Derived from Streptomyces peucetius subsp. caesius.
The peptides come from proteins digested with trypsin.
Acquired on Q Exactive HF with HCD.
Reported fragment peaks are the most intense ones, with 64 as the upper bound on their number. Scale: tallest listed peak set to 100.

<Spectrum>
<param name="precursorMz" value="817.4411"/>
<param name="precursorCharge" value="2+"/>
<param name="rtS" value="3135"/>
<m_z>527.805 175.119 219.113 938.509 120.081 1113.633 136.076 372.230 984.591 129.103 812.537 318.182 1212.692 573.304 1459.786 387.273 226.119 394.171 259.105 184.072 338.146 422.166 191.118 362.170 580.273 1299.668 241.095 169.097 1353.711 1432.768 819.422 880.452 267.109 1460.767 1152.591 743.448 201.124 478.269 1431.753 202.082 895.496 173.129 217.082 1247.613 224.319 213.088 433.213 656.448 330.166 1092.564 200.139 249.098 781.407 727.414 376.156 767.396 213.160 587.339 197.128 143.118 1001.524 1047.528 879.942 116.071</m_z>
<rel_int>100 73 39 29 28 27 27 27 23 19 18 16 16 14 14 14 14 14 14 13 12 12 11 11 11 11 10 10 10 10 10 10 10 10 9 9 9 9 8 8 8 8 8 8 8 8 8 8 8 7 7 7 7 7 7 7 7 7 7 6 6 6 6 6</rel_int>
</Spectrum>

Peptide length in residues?
14 amino acid residues.

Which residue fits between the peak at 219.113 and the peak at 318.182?
The gap comes to 99.069. The residue that fits is valine (V), residue mass 99.068.

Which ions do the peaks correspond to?
y1 = 175.119; y3 = 387.273; y6 = 743.448; y8++ = 478.269; y9++ = 527.805; b2 = 219.113; b3 = 318.182; b5 = 580.273; b9 = 1047.528; b11 = 1247.613; y8-NH3 = 938.509; y11-NH3 = 1299.668; a2 = 191.118; int. VP = 197.128; int. PD = 213.088; int. LV = 213.160; int. VFD = 362.170; int. AVFD = 433.213; imm F = 120.081

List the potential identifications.
FAVFDVPDRAELVR
Est. probability: 0.99

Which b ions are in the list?
b2, b3, b5, b9 and b11.

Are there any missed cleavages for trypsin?
Missed cleavages: 1; C-terminal to R9.

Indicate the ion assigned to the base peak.
The ion y9++ gives the peak at m/z 527.805; it corresponds to the last 9 residues (VPDRAELVR), charge 2+.

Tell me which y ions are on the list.
y1, y3, y6, y8 and y9.